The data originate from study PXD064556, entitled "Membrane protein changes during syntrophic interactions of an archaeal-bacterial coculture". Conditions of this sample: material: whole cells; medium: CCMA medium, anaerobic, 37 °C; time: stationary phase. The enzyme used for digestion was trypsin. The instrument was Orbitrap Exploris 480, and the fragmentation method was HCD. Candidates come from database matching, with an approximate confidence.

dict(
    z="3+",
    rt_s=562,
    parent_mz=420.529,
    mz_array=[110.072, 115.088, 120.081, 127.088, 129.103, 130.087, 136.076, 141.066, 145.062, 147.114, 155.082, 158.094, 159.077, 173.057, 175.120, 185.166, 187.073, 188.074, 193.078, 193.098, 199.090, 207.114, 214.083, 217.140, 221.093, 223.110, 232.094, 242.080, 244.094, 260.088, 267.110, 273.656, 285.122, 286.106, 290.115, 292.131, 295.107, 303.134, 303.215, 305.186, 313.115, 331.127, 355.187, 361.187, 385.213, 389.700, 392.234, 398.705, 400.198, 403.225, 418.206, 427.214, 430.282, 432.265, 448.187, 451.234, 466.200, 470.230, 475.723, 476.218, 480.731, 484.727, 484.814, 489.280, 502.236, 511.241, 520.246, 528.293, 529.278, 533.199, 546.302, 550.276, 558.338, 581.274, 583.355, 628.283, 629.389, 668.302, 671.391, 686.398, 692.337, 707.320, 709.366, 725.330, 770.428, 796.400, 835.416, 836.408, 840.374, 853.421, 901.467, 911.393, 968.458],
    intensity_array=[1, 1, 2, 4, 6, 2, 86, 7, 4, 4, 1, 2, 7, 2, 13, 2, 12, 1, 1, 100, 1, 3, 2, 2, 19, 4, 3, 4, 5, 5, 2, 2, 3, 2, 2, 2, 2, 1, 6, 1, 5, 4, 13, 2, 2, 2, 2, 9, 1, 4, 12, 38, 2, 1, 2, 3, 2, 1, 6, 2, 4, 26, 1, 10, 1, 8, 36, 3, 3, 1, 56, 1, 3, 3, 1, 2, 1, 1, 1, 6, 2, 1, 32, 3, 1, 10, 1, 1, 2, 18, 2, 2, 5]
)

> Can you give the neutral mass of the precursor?
By the relation M = (m/z − 1.00728) × 3, M is 1258.565 Da.

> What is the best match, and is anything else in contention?
1. GYADGSYGGERK, probability 99%

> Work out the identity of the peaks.
a2 193.098
imm(Y) 136.076
y5 546.302
y8(2+) 427.214
y10(2+) 520.246
y6 709.366
y9(2+) 484.727
b2 221.093
y8 853.421
y6(2+) 355.187
internal-AD 187.073
y8-18(2+) 418.206
y7 796.400
y4 489.280
y7(2+) 398.705
y10-18(2+) 511.241
internal-AD-28 159.077
y1-18 129.103
y2 303.215
y9-18(2+) 475.723
internal-ADG 244.094
internal-DGS 260.088
internal-ADGS 331.127
y1 147.114
internal-DGS-18 242.080
internal-GS 145.062
y5-17 529.278
y5-18 528.293
internal-DG 173.057
y9-17(2+) 476.218
b3 292.131
y5(2+) 273.656
y7-18(2+) 389.700
y1-17 130.087
y6-17 692.337
y8-18 835.416
b6-18 533.199
internal-AD 13C 188.074
internal-GGER 400.198

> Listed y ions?
y1, y2, y4, y5, y6, y7, y8, y9 and y10.

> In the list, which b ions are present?
b2 and b3.

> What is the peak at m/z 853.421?
You are looking at y8 at m/z 853.421, which corresponds to the last 8 residues (GSYGGERK), charge 1+.